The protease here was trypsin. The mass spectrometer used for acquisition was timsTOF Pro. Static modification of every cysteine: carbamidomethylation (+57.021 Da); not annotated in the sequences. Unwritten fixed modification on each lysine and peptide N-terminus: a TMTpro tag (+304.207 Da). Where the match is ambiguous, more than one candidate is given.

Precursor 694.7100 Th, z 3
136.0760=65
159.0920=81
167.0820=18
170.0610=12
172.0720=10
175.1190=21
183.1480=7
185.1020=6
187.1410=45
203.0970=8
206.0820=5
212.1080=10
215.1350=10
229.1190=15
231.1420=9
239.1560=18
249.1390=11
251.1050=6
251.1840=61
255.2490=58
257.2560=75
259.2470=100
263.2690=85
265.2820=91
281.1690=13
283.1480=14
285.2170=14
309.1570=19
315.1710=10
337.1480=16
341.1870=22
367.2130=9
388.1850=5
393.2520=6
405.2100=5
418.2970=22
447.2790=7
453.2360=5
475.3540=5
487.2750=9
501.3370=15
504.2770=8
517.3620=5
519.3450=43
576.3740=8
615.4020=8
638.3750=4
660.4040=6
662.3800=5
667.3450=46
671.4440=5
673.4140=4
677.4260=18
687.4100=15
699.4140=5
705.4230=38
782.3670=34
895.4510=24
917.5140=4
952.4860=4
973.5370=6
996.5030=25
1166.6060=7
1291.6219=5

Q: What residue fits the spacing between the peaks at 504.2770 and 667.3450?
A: The two peaks differ by 163.0680; this matches tyrosine (Y), residue mass 163.0633.

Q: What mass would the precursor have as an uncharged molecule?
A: 2081.108 Da, found by subtracting 1.00728 from the m/z and multiplying the difference by 3.

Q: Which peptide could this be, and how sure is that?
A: ITWPNGLTLDYVTER
Confidence in the match: 0.99

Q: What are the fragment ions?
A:
ion	m/z
Imm-Y	136.0760
Imm-W	159.0920
y1	175.1190
y3-NH3	388.1850
y3	405.2100
b1	418.2970
b2-H2O	501.3370
y4	504.2770
b2	519.3450
y5	667.3450
a3	677.4260
b3-H2O	687.4100
b3	705.4230
y6	782.3670
y7	895.4510
b6	973.5370
y8	996.5030
y10	1166.6060

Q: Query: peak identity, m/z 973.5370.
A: Peak at m/z 973.5370, assigned b6: the first 6 residues (ITWPNG), charge 1+.

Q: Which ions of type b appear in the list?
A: b1, b2, b3 and b6.

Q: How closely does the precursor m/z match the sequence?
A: The m/z should be 694.7112 in theory, so the error is -1.7 ppm.

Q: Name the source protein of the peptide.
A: Prolow-density lipoprotein receptor-related protein 1 (Lrp1, A0A8C2LX46), residues 3188 to 3202 (other genes whose proteins hold it: 2).